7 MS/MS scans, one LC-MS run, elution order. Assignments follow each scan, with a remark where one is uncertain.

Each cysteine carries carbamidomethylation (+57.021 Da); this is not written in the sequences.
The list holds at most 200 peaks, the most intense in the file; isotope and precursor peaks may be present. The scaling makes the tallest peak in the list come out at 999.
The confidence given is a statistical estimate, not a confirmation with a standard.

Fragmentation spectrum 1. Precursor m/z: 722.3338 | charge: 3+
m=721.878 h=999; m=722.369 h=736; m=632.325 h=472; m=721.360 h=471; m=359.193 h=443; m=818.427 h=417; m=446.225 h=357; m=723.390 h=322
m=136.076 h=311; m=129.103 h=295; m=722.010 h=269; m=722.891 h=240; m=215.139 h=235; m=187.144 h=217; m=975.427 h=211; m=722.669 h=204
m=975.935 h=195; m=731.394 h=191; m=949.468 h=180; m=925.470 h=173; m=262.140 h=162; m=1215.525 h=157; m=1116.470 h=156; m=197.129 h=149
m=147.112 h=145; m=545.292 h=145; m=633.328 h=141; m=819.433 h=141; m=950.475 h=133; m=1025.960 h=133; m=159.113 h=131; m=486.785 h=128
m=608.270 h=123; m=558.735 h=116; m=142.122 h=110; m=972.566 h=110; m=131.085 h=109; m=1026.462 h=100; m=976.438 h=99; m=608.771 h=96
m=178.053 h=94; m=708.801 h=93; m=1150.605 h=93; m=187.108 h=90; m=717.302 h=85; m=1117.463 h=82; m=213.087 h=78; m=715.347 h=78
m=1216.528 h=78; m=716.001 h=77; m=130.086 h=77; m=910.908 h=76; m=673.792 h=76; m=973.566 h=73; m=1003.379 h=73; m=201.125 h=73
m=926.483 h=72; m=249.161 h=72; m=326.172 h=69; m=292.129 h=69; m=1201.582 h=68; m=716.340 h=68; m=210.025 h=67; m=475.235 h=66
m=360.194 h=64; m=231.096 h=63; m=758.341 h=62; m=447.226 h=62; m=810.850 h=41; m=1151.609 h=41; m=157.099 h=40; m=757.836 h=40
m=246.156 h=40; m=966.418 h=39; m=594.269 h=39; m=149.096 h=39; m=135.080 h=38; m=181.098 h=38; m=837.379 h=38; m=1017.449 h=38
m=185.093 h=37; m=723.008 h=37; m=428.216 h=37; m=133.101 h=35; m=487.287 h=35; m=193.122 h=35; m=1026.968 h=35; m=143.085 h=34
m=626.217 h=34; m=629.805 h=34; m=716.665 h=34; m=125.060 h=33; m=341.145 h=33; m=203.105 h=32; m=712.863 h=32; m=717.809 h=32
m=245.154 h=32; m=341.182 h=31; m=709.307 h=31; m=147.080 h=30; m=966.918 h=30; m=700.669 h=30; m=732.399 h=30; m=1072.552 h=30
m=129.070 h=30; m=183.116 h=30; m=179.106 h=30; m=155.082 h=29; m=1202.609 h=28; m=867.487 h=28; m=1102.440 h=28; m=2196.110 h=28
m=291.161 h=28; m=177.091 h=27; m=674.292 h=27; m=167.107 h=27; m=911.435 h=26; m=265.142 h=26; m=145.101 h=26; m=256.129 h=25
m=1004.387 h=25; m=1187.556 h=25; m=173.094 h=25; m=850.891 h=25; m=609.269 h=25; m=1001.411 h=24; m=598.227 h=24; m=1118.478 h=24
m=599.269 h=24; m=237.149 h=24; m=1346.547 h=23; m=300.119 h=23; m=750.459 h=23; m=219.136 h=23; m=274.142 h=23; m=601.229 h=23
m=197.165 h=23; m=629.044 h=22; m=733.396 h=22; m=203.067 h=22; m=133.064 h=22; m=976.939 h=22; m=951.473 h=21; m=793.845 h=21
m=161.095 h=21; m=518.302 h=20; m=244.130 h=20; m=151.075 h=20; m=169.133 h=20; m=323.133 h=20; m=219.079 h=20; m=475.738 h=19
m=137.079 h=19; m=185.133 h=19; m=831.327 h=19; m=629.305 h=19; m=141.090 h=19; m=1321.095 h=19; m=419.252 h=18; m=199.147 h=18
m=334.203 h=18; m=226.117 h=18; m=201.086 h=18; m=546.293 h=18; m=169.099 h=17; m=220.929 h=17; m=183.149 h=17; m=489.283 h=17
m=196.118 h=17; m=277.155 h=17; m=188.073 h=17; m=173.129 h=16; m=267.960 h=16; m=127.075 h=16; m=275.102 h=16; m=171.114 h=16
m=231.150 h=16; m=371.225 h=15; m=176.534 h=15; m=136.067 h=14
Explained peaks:
y1: 147.112
y2: 262.140
y3: 359.193
y4: 446.225
y5: 545.292
y6: 632.325
y7: 731.394
y8: 818.427
y9: 949.468
y9^2+: 475.235
y15^2+: 793.845
y16^2+: 837.379
y17^2+: 910.908
y18^2+: 975.427
y19^2+: 1025.960
b2: 215.139
b10: 1116.470
b10^2+: 558.735
b11: 1215.525
b11^2+: 608.270
b12: 1346.547
b12^2+: 673.792
b13^2+: 717.302
y1-18: 129.103
y1-17: 130.086
y2-18: 244.130
y3-18: 341.182
y4-18: 428.216
y18-18^2+: 966.418
y19-17^2+: 1017.449
b2-18: 197.129
b3-18: 326.172
b11-18^2+: 599.269
b13-17^2+: 708.801
b14-18^2+: 757.836
b16-18^2+: 850.891
a2: 187.144
precursor-18^3+: 716.001
int. SP-28: 157.099
int. SV-28: 159.113
int. SV-18: 169.099
int. SP: 185.093
int. SV: 187.108
int. SD: 203.067
int. TE-28: 203.105
int. PD: 213.087
int. MS: 219.079
int. TE: 231.096
int. SVS-18: 256.129
int. SVS: 274.142
int. SPD: 300.119
y3 isotope: 360.194
y4 isotope: 447.226
y9^2+ isotope: 475.738
y5 isotope: 546.293
b11^2+ isotope: 608.771
b11^2+ 2nd isotope: 609.269
y6 isotope: 633.328
b12^2+ isotope: 674.292
b13-17^2+ isotope: 709.307
precursor-18^3+ isotope: 716.340
b13^2+ isotope: 717.809
y7 isotope: 732.399
y7 2nd isotope: 733.396
b14-18^2+ isotope: 758.341
y8 isotope: 819.433
y9 isotope: 950.475
y9 2nd isotope: 951.473
y18-18^2+ isotope: 966.918
y18^2+ isotope: 975.935
y18^2+ 2nd isotope: 976.438
y18^2+ 3rd isotope: 976.939
y19^2+ isotope: 1026.462
y19^2+ 2nd isotope: 1026.968
b11 isotope: 1216.528
Top hit: ITEFSDHNGDVMSVSVSPDK as its M+1 isotope
Reliability: 0.99
Also possible: none found
Chemical formula: C91H142N24O35S
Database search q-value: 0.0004
Protein match: Guanine nucleotide-binding protein subunit beta (gpbA, P36408)
Neutral mass: 2163.980 Da (M+1 peak)

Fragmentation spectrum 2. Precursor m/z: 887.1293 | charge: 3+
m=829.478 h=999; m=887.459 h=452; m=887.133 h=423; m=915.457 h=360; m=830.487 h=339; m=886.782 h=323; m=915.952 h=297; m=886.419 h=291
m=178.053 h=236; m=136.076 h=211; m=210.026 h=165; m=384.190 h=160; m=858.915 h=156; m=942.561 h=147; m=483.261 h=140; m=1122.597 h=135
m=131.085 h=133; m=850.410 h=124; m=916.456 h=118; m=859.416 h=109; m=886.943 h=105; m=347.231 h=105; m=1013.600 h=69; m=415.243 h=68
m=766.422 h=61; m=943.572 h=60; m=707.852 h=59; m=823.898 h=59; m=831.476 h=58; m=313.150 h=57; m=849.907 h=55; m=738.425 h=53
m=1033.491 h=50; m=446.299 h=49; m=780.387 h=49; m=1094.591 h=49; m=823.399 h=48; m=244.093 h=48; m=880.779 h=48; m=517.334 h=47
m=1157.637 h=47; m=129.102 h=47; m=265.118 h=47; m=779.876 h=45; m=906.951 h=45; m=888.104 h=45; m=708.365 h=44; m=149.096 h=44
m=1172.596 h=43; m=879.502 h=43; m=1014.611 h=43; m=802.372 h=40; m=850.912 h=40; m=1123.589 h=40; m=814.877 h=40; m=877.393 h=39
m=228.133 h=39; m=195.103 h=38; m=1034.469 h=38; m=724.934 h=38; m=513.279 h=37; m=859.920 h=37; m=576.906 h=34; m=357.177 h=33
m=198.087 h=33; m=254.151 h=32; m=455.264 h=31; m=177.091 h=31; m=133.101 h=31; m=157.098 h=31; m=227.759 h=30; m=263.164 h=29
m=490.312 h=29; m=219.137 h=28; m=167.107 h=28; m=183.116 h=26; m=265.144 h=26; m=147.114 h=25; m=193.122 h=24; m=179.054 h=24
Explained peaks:
y1: 147.114
y3: 347.231
y4: 446.299
y5: 517.334
y8: 829.478
y8^2+: 415.243
y9: 942.561
y10: 1013.600
b2: 228.133
b3: 357.177
b4: 513.279
b7: 766.422
b8: 879.502
b10: 1122.597
b12^2+: 707.852
b14^2+: 779.876
b15^2+: 823.399
b16^2+: 858.915
b17^2+: 915.457
y1-18: 129.102
b15-17^2+: 814.877
b16-18^2+: 849.907
b16-17^2+: 850.410
b17-17^2+: 906.951
a7: 738.425
a10: 1094.591
int. GV: 157.098
int. NE: 244.093
int. PGV: 254.151
int. PSQ: 313.150
int. PSQA: 384.190
immonium Y: 136.076
b15^2+ isotope: 823.898
y8 isotope: 830.487
b16-17^2+ isotope: 850.912
b16^2+ isotope: 859.416
b16^2+ 2nd isotope: 859.920
b17^2+ isotope: 915.952
b17^2+ 2nd isotope: 916.456
y9 isotope: 943.572
y10 isotope: 1014.611
Top hit: INERPGVINEYESGSAIPSQAVLSK as its M+1 isotope
Reliability: 0.99
Also possible: none found
Chemical formula: C115H188N32O40
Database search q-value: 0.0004
Protein match: Vegetative-specific protein H7 (cinD-1, P14327)
Neutral mass: 2658.366 Da (M+1 peak)

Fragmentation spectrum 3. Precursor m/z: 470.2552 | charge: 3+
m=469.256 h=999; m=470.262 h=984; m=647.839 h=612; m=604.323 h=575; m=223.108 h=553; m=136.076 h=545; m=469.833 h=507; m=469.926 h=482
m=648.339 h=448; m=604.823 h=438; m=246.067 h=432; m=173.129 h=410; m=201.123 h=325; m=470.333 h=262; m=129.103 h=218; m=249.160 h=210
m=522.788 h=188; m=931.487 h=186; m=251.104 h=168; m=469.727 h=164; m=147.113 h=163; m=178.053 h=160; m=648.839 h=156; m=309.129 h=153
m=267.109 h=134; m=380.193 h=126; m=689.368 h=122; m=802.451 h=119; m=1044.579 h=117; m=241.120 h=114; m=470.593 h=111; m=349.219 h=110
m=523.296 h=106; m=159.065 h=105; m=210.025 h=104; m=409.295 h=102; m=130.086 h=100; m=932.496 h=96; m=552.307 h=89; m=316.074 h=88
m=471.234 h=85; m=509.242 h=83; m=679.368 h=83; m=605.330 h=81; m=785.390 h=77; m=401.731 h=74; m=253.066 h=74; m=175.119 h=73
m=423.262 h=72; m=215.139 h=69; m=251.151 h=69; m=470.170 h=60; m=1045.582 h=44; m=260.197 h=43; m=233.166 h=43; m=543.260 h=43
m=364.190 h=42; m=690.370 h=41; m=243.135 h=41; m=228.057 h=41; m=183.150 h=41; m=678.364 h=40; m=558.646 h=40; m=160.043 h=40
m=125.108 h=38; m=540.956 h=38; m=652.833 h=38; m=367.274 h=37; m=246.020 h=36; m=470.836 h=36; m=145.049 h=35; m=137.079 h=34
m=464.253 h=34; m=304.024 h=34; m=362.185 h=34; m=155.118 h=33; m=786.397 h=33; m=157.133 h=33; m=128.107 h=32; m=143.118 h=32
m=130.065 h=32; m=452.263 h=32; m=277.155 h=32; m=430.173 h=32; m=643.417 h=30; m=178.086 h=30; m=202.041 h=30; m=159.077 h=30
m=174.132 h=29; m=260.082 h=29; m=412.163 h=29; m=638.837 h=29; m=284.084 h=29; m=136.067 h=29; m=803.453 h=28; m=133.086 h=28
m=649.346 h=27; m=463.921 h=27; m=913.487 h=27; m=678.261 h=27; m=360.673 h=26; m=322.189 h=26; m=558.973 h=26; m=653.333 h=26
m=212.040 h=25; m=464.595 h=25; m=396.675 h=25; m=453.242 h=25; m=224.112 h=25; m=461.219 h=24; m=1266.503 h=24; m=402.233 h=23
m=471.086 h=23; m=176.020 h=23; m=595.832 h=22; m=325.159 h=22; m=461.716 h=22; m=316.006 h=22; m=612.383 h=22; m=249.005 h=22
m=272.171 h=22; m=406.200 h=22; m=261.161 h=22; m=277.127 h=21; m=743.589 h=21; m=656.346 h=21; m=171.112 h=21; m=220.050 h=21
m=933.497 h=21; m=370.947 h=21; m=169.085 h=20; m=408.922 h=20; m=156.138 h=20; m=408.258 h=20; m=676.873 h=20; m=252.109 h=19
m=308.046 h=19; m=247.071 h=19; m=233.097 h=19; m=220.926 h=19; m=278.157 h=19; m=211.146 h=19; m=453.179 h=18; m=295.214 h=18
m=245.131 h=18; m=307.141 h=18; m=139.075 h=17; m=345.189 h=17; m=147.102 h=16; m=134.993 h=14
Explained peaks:
y1: 147.113
y2: 260.197
y3: 423.262
y4: 552.307
y5: 689.368
y5^2+: 345.189
y6: 802.451
y6^2+: 401.731
y7: 931.487
y8: 1044.579
y8^2+: 522.788
y9^2+: 604.323
y10^2+: 647.839
b2: 201.123
b3: 364.190
y1-18: 129.103
y1-17: 130.086
y7-18: 913.487
y10-18^2+: 638.837
a2: 173.129
precursor-18^3+: 463.921
precursor-17^3+: 464.253
precursor^3+: 469.926
int. LE-28: 215.139
int. SY-28: 223.108
int. LE: 243.135
int. YL-28: 249.160
int. SY: 251.104
int. IH: 251.151
int. HE: 267.109
int. YL: 277.155
int. EIH-18: 362.185
int. EIH: 380.193
int. YLE: 406.200
int. HEY-18: 412.163
int. HEY: 430.173
int. IHEY: 543.260
immonium Y: 136.076
immonium Y isotope: 137.079
a2 isotope: 174.132
int. SY-28 isotope: 224.112
int. SY isotope: 252.109
y6^2+ isotope: 402.233
precursor^3+ isotope: 470.262
precursor^3+ 2nd isotope: 470.593
y9^2+ isotope: 604.823
y9^2+ 2nd isotope: 605.330
y10^2+ isotope: 648.339
y10^2+ 2nd isotope: 648.839
y10^2+ 3rd isotope: 649.346
y5 isotope: 690.370
y6 isotope: 803.453
y7 isotope: 932.496
y7 2nd isotope: 933.497
y8 isotope: 1045.582
Top hit: LSYLEIHEYLK as its M+1 isotope
Reliability: 0.99
Also possible: none found
Chemical formula: C67H102N14O19
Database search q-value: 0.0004
Protein match: Calcium-binding protein E (cbpE, Q869S9)
Neutral mass: 1407.744 Da (M+1 peak)

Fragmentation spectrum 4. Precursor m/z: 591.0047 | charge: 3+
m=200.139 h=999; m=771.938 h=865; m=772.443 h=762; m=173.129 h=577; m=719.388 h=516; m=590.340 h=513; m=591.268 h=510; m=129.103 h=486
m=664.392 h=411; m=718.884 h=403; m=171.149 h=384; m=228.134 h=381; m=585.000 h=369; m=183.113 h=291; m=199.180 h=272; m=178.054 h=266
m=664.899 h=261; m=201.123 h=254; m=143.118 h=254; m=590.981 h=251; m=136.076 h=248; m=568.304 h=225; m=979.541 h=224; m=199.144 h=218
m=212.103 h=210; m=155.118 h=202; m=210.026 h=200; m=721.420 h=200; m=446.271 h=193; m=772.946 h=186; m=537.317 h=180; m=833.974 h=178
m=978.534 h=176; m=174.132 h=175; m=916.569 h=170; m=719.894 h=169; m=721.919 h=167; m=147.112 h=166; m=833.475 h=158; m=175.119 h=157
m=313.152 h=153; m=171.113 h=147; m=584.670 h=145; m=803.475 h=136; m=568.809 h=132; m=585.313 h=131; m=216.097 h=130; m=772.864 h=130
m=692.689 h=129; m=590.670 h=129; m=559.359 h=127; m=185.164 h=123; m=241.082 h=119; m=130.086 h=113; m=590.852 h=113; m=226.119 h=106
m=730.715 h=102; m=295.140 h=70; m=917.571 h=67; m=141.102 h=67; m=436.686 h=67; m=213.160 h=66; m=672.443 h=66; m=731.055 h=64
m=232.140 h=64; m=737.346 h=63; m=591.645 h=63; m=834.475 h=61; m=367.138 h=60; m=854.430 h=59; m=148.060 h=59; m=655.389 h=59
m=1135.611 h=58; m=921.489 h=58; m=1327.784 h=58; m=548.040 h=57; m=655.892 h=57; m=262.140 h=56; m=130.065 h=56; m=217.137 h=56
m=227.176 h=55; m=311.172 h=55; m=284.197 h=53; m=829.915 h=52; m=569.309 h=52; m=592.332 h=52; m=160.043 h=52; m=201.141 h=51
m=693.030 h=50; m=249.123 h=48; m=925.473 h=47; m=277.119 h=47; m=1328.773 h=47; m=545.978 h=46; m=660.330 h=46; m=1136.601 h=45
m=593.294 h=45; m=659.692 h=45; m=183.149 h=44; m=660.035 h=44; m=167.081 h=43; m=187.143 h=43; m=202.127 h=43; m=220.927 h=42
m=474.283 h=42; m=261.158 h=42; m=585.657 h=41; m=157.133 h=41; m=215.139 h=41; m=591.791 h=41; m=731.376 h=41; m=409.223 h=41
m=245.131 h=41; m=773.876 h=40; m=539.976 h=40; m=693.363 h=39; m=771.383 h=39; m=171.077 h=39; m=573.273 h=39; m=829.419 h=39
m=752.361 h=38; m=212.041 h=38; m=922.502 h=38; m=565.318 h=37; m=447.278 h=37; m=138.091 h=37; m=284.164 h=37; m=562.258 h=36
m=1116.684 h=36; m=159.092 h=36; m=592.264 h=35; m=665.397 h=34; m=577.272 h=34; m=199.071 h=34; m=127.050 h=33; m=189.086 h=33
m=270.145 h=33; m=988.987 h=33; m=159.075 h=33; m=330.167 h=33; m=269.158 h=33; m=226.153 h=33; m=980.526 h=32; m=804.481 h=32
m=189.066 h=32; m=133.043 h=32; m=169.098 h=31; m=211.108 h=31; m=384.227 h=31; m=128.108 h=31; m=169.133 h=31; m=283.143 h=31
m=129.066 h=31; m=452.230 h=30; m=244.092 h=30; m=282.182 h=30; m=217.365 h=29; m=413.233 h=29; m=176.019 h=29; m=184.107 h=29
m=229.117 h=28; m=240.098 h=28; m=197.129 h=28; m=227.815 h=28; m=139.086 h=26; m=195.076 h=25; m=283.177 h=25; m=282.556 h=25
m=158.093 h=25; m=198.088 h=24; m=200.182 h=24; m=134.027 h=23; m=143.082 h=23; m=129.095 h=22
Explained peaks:
y1: 147.112
y4: 446.271
y5: 559.359
y6: 672.443
y7: 803.475
y8: 916.569
y10: 1116.684
y12: 1327.784
y12^2+: 664.392
y13^2+: 721.420
y14^2+: 771.938
b2: 228.134
b8: 854.430
y1-18: 129.103
y1-17: 130.086
y12-18^2+: 655.389
b2-17: 211.108
b3-18: 311.172
b7-18: 737.346
a2: 200.139
precursor-18^3+: 584.670
precursor-17^3+: 585.000
precursor^3+: 590.670
int. LIG: 284.197
int. TNP-18: 295.140
int. TNP: 313.152
a2 isotope: 201.141
y4 isotope: 447.278
y12-18^2+ isotope: 655.892
y12^2+ isotope: 664.899
y12^2+ 2nd isotope: 665.397
y13^2+ isotope: 721.919
y14^2+ isotope: 772.443
y14^2+ 2nd isotope: 772.946
y7 isotope: 804.481
y8 isotope: 917.571
Top hit: NLTNPNTVIMLIGNKK as its M+1 isotope
Reliability: 0.99
Also possible: none found
Chemical formula: C77H136N22O23S
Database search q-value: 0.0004
Protein match: Ras-related protein Rab-14 (rab14, P36410)
Neutral mass: 1769.992 Da (M+1 peak)

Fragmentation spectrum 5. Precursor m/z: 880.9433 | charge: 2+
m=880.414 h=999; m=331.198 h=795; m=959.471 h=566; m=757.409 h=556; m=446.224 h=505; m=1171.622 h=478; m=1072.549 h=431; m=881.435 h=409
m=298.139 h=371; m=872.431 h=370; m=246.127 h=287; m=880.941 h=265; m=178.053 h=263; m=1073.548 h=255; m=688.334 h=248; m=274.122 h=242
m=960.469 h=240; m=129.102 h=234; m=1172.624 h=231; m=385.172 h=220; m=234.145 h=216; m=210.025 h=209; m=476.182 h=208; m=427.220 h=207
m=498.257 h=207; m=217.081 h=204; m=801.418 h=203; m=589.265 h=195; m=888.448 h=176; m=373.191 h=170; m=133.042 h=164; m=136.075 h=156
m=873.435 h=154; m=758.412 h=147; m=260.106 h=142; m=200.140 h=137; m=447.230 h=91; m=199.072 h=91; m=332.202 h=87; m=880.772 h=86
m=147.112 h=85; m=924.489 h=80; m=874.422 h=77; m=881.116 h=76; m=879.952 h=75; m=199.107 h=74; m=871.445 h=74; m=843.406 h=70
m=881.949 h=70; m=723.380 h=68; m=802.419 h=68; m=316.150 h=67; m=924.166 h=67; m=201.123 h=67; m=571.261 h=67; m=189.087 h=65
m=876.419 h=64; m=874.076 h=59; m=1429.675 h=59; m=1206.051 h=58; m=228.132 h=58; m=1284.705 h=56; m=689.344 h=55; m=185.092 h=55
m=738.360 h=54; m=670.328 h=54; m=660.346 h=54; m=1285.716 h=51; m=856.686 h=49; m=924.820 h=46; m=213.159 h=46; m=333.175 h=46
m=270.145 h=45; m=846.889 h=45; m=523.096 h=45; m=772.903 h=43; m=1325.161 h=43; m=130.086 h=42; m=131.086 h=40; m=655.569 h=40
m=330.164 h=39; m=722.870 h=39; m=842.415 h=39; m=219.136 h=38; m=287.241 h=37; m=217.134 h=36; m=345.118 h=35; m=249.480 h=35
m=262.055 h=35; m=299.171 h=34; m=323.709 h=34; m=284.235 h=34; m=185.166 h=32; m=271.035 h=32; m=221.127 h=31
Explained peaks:
y1: 147.112
y2: 234.145
y3: 331.198
y4: 446.224
y7: 757.409
y8: 872.431
y9: 959.471
y10: 1072.549
y11: 1171.622
y12: 1284.705
y13^2+: 722.870
b2: 217.081
b3: 316.150
b4: 476.182
b5: 589.265
b6: 688.334
b7: 801.418
b8: 888.448
b13: 1429.675
y1-18: 129.102
y1-17: 130.086
b2-18: 199.072
b3-18: 298.139
b5-18: 571.261
b6-18: 670.328
a2: 189.087
precursor-18^2+: 871.445
int. PS: 185.092
int. IV-28: 185.166
int. PT: 199.107
int. TV: 201.123
int. IV: 213.159
int. CI-28: 246.127
int. VC: 260.106
int. CI: 274.122
int. TID: 330.164
int. VCI: 373.191
int. DPTI: 427.220
immonium C(cam): 133.042
y3 isotope: 332.202
y4 isotope: 447.230
b6 isotope: 689.344
y7 isotope: 758.412
b7 isotope: 802.419
y8 isotope: 873.435
y9 isotope: 960.469
y10 isotope: 1073.548
y11 isotope: 1172.624
y12 isotope: 1285.716
Top hit: DTVCIVLSDPTIDPSK as its M+1 isotope
Reliability: 0.99
Also possible: none found
Chemical formula: C75H126N18O28S
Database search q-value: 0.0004
Protein match: Cell division cycle protein 48 (cdcD, P90532)
Neutral mass: 1759.872 Da (M+1 peak)

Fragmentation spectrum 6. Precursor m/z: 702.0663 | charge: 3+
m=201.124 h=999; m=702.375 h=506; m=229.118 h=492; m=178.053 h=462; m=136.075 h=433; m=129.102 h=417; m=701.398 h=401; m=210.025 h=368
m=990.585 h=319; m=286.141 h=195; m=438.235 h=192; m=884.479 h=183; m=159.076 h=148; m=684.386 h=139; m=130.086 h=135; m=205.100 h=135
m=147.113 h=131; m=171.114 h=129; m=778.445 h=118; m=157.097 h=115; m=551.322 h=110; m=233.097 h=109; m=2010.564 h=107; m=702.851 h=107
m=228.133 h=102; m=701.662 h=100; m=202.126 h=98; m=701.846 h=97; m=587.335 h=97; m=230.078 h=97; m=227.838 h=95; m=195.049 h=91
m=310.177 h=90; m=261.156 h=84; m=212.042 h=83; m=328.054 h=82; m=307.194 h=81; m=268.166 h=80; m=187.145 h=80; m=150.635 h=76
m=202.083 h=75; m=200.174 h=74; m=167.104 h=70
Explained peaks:
y1: 147.113
y4: 438.235
y5: 551.322
y7: 778.445
b2: 159.076
y1-18: 129.102
y1-17: 130.086
Top hit: TGAIKDQNATIVLNLLGSFK as its M+1 isotope
Reliability: 0.90
Also possible: none found
Chemical formula: C94H159N25O29
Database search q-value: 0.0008
Protein match: Actin-related protein 2/3 complex subunit 5 (arcE, O96626)
Neutral mass: 2103.177 Da (M+1 peak)

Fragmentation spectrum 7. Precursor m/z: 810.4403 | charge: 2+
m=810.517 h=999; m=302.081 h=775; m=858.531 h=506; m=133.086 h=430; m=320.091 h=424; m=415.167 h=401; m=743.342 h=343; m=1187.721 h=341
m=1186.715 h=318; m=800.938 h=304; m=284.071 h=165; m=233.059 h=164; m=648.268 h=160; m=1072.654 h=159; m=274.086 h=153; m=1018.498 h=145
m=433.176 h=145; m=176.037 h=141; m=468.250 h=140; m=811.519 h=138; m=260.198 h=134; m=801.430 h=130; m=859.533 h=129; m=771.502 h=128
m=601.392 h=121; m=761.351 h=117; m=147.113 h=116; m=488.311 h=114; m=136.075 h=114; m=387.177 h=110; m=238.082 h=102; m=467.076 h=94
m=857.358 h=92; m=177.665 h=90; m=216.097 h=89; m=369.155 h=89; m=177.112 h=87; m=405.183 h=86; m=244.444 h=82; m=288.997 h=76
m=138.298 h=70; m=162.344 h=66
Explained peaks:
y1: 147.113
y2: 260.198
y4: 488.311
y5: 601.392
b8: 1018.498
precursor-18^2+: 800.938
immonium Y: 136.075
Top hit: EIYENQIQIDILK as its M+1 isotope
Reliability: 0.55
Also possible: none found
Neutral mass: 1618.866 Da (M+1 peak)

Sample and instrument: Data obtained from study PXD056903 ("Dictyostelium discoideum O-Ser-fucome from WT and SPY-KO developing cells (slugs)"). Sample species: Dictyostelium discoideum. O-fucosylated proteins of Dictyostelium discoideum slugs were captured by immunoprecipitation with anti-O-Ser-fucose antibodies. Wild-type AX3 was compared with a spy knockout lacking the O-fucosyltransferase, using three biological replicates with three technical replicates each. Recorded for this sample: strain: AX3; genotype: wild type; treatment: immunoprecipitation with anti-O-Ser-fucose antibody; extract: anti-FOS immunoprecipitate. Proteins were proteolysed with trypsin. Spectra from Q Exactive Plus, fragmentation method HCD.